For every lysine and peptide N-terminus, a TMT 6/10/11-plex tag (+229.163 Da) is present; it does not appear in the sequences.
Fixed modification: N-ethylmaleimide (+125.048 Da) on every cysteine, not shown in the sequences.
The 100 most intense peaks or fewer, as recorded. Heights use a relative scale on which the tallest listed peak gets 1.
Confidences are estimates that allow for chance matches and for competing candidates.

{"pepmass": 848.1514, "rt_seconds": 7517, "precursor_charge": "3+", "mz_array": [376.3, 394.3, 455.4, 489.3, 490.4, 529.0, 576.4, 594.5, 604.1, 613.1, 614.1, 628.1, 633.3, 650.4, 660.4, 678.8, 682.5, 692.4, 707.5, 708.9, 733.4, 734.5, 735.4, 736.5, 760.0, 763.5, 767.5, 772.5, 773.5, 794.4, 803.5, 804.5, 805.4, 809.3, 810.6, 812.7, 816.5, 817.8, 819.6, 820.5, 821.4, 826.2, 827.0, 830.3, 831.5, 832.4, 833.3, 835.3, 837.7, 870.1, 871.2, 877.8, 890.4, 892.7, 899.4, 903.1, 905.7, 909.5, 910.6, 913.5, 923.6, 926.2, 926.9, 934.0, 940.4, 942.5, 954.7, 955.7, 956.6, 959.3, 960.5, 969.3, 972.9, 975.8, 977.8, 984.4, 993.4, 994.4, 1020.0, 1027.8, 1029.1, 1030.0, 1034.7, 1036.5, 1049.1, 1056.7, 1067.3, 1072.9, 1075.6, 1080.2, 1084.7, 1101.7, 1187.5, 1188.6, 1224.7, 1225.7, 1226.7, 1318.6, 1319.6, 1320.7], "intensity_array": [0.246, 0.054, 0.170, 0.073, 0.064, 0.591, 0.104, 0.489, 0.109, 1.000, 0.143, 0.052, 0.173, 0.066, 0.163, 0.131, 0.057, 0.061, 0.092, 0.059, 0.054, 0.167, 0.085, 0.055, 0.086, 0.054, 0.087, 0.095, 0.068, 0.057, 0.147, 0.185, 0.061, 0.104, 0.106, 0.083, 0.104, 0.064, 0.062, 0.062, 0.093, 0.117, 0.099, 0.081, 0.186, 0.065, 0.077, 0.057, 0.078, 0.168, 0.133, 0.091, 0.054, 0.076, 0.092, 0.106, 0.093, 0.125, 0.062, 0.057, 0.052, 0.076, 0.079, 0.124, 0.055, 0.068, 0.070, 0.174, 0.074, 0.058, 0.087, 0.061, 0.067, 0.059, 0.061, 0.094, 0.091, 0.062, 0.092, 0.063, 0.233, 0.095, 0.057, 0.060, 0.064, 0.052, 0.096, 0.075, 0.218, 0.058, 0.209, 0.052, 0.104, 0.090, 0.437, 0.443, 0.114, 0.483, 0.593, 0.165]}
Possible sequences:
  GPQVQGLFMMPPAGVGLGSLK [very high]
Modified residues: only the fixed ones
Elemental formula: C110[13C]8H194N26[15N]2O29S2
Precursor mass error: +4.2 ppm
Matched intensity: 36%
Bond coverage: 11 of 20
Species: Mus musculus
Neutral mass: 2541.432 Da
Stretches of unproven order: G1-P2, Q3-L7, P11-G14, G16-L17
Explained peaks:
376.3 y1
489.3 y2
576.4 y3
633.3 y4
803.5 y6
1224.7 y11
613.1 y11²⁺
1080.2 y19²⁺
909.5 b7
529.0 b8²⁺
1187.5 b9
594.5 b9²⁺
1318.6 b10
821.4 b14²⁺
955.7 b17²⁺
984.4 b18²⁺
942.5 y8-NH3
910.6 b7 iso1
1188.6 b9 iso1

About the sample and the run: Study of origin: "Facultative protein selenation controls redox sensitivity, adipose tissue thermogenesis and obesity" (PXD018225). Sampled organism(s): Mus musculus. Enzyme: trypsin. The mass spectrometer used was LTQ Orbitrap Velos, with CID as the fragmentation method. Expect fragment mass errors of up to 0.5 m/z.